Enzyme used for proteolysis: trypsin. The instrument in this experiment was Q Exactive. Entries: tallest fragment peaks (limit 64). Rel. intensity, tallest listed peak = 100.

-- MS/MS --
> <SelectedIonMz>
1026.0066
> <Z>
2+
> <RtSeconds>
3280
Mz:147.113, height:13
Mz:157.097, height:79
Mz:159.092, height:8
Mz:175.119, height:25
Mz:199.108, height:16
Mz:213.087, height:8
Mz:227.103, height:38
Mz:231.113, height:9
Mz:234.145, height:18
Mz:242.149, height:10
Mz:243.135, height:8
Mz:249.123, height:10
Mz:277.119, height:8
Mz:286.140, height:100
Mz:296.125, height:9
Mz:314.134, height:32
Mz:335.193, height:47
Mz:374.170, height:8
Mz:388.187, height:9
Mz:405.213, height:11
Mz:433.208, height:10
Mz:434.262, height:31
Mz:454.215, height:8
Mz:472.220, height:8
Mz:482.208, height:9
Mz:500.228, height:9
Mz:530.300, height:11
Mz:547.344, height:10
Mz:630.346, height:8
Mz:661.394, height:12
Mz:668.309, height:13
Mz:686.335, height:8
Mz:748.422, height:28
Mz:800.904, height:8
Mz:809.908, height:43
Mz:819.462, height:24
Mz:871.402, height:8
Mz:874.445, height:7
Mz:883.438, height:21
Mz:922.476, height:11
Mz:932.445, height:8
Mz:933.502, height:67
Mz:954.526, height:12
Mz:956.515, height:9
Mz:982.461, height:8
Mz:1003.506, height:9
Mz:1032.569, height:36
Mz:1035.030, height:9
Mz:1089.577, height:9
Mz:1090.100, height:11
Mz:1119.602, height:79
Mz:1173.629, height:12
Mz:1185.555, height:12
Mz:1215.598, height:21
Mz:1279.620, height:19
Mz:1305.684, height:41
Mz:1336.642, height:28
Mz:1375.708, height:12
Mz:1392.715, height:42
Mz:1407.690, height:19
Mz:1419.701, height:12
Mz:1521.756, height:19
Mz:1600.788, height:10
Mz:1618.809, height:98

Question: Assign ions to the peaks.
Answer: 147.113 y1+ +K, 234.145 y2+ +S, 335.193 y3+ +T, 434.262 y4+ +V, 547.344 y5+ +I, 661.394 y6+ +N, 748.422 y7+ +S, 819.462 y8+ +A, 933.502 y9+ +N, 1032.569 y10+ +V, 1119.602 y11+ +S, 1305.684 y12+ +W, 1392.715 y13+ +S, 1521.756 y14+ +E, 1618.809 y15+ +P, 809.908 y15++, 883.438 y16++ +F, 157.097 b2+ +GV, 286.140 b3+ +E, 433.208 b4+ +F, 1600.788 y15-H2O+, 800.904 y15-H2O++, 874.445 y16-H2O++, 405.213 a4+, 199.108 int PE-CO, 227.103 int PE, 249.123 int EF-CO, 277.119 int EF, 296.125 int PES-H2O, 314.134 int PES, 374.170 int EFP, 159.092 imm(W)

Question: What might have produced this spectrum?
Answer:
1) GVEFPESWSVNASNIVTSK	99%

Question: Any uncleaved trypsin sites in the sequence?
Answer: Count: 0.